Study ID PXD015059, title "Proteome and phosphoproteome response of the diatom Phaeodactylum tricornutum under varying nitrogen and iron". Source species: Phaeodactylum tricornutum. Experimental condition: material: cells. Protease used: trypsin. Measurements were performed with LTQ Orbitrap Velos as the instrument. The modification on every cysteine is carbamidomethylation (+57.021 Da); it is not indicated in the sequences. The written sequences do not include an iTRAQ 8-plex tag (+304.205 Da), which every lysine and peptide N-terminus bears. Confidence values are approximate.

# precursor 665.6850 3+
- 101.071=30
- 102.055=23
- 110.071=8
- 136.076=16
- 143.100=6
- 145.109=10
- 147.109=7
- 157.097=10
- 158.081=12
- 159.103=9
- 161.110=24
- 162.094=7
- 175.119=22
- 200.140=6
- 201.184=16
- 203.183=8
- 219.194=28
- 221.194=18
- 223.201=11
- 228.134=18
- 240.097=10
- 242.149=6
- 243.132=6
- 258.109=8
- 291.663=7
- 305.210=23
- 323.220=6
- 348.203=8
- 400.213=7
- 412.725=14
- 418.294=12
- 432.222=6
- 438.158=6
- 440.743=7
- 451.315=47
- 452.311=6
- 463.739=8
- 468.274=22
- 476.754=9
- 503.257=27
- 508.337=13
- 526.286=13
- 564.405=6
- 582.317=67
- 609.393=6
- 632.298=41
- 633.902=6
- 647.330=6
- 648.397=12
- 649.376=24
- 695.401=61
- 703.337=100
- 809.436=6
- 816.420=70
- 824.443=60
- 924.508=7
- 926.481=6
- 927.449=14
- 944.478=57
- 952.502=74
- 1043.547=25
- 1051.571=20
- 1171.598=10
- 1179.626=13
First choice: YNLEQVQLAEAQER
ID confidence: firm
Mods: only the fixed ones
Chemical formula: C79[13C]7H139N24[15N]O29
Calculated mass: 1994.0376 Da
Precursor error: -2.2 ppm
Backbone bonds with an ion: 12 of 13
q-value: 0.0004
Protein: Uncharacterized protein (PTTT1_LOCUS11819, A0A8J9S1M2)
Protein's organism: Phaeodactylum tricornutum
Precursor neutral mass: 1994.033 Da
Order taken from the database: Q12-E13
Peak assignments: 101.071 = imm(Q), 102.055 = imm(E), 136.076 = imm(Y), 175.119 = y_1, 200.140 = int NL-CO, 228.134 = int NL, 240.097 = int EQ-H2O, 242.149 = int QL, 243.132 = int LE, 258.109 = int EQ, 305.210 = cleaved tag, 432.222 = y_3, 463.739 = y_8-H2O 2+, 468.274 = b_1, 503.257 = y_4, 582.317 = b_2, 632.298 = y_5, 695.401 = b_3, 703.337 = y_6, 816.420 = y_7, 824.443 = b_4, 924.508 = a_5, 927.449 = y_8-NH3, 944.478 = y_8, 952.502 = b_5, 1043.547 = y_9, 1051.571 = b_6, 1171.598 = y_10, 1179.626 = b_7